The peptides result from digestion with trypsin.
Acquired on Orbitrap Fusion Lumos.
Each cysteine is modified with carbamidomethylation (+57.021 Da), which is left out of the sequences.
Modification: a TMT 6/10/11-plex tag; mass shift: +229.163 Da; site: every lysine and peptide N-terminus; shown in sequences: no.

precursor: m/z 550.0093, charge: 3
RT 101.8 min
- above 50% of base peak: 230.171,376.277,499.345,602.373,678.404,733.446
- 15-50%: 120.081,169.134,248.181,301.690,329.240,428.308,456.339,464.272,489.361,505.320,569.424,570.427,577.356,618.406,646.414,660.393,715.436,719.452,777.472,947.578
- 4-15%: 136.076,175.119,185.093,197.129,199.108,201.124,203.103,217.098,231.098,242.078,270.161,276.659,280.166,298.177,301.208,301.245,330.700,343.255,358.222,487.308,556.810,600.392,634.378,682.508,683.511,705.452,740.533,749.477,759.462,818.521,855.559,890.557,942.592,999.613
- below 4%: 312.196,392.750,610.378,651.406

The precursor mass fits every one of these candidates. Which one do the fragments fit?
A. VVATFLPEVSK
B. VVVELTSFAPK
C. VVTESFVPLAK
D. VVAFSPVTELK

D
How many b and y ions does each candidate match? 6 for A, 4 for B, 4 for C and 11 for D.

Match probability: 99%
What each peak is: 120.081 immonium F | 169.134 int. PV-CO | 185.093 int. SP | 197.129 int. PV | 201.124 int. VT | 203.103 int. TE-CO | 230.171 whole tag | 231.098 int. TE | 280.166 int. PVT-H2O | 298.177 int. PVT | 301.245 a1 | 329.240 b1 | 376.277 y1 | 428.308 b2 | 489.361 y2 | 499.345 b3 | 600.392 y3-H2O | 618.406 y3 | 646.414 b4 | 660.393 y10 2+ | 705.452 a5 | 715.436 b5-H2O | 719.452 y4 | 733.446 b5 | 818.521 y5